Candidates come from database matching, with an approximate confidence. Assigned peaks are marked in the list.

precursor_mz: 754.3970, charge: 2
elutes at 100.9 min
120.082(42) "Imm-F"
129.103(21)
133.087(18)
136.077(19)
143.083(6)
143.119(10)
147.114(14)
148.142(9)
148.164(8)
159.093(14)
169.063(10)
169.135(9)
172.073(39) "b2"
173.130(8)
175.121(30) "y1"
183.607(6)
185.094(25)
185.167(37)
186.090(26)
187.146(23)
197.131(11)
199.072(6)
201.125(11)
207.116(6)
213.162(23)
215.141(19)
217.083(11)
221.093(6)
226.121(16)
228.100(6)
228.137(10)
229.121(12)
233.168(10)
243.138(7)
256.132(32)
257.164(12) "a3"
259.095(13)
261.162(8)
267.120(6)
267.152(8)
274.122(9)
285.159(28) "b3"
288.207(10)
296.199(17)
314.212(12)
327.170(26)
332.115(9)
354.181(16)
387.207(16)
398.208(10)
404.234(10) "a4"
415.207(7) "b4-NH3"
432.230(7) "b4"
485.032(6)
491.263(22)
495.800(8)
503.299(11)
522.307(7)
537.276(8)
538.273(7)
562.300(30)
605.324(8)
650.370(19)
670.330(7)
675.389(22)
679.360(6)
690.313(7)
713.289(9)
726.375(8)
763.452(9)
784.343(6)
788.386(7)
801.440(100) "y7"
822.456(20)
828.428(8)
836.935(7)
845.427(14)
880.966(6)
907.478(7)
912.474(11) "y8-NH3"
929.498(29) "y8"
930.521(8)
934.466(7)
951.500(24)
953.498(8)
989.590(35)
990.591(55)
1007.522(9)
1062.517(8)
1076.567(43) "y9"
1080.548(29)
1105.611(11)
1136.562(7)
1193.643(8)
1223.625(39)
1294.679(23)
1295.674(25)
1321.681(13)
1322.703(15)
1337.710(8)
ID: GNIFFQPVGMLER (secure)
Modified residues: none
Molecular formula: C69H106N18O18S
Calculated mass: 1506.7653 Da
Mass error: +9.4 ppm
Explained intensity: 23%
Backbone bonds with an ion: 6 of 12
Order not fixed by the main ion series: G1-N2, P7-E12

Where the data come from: Digestion of the proteins employed trypsin. Which instrument and fragmentation? Orbitrap Fusion and HCD.